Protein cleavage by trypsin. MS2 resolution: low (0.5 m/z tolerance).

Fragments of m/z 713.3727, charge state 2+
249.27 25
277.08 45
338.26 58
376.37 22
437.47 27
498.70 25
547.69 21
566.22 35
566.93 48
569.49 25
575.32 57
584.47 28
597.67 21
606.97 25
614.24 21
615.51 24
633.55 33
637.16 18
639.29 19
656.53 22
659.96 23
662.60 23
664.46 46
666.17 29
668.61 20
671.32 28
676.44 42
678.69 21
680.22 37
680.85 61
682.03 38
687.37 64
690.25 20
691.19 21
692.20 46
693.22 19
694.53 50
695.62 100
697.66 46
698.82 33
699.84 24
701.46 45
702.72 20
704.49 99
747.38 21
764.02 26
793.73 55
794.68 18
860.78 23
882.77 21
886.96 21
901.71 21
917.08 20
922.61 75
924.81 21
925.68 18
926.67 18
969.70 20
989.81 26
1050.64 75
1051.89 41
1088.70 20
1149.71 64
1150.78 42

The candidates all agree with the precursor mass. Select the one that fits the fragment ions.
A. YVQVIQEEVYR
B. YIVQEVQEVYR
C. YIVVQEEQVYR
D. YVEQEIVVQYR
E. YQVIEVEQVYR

Option B. Matches (b and y ions) = 7 for A, 15 for B, 10 for C, 3 for D and 8 for E.

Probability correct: 99%
Peaks accounted for: a2 (249.27) | b2 (277.08) | y2 (338.26) | b3 (376.37) | y3 (437.47) | y4 (566.22) | y9²⁺ (575.32) | b5-H2O (615.51) | b5 (633.55) | y5 (694.53) | precursor-H2O²⁺ (704.49) | y6 (793.73) | y6 13C (794.68) | y7 (922.61) | y8 (1050.64) | b9 (1088.70) | y9 (1149.71) | y9 13C (1150.78)